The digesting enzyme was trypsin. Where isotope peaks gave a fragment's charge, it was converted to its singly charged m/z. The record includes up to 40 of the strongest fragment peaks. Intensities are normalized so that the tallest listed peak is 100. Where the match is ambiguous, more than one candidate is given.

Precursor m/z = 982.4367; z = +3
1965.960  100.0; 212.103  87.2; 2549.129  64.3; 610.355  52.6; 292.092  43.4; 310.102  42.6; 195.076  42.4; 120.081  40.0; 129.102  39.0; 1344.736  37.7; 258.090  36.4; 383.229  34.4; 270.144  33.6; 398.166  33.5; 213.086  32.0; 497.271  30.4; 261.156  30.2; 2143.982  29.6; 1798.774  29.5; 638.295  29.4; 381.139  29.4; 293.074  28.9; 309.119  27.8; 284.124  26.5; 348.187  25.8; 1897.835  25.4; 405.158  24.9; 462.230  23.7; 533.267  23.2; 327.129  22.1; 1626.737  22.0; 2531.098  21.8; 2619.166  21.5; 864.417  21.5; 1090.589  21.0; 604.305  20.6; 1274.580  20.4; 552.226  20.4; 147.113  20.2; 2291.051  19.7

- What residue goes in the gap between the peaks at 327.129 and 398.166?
  That is a gap of 71.037, so it matches alanine (A) (residue mass 71.037).

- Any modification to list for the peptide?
  Reportable modification: yes; carbamidomethylation on C6.

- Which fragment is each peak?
  y1 = 147.113, y2 = 261.156, y3 = 348.187, y4 = 462.230, y5 = 533.267, y6 = 604.305, y14 = 1626.737, y16 = 1798.774, y17 = 1897.835, y19 = 2143.982, y20 = 2291.051, y22^2 = 1274.580, y23 = 2619.166, b2 = 212.103, b3 = 327.129, b4 = 398.166, y1-H2O = 129.102, y22-NH3 = 2531.098, b2-NH3 = 195.076, b3-H2O = 309.119, b3-NH3 = 310.102, b4-NH3 = 381.139, int PD = 213.086, int PC(+57.02) = 258.090, int PDA = 284.124, int PC(+57.02)F = 405.158, int PC(+57.02)FF = 552.226, Imm-F = 120.081

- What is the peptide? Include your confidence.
  NPDAPC(+57.02)FFVVGDRDWTFGEMAANSNK
Chance of being right: 99%

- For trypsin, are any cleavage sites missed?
  Missed cleavage count: 1; located after R13.

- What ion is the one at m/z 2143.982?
  The signal at m/z 2143.982 is annotated y19: the last 19 residues (FVVGDRDWTFGEMAANSNK), charge 1+.

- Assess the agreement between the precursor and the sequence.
  The calculated m/z comes out at 982.4376, for an error of -0.9 ppm.

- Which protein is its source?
  Very long-chain fatty acid transport protein (LOC118273026, A0A9R0EMW1, Spodoptera frugiperda), residues 92 to 117; the same sequence is also encoded elsewhere (other genes: 1).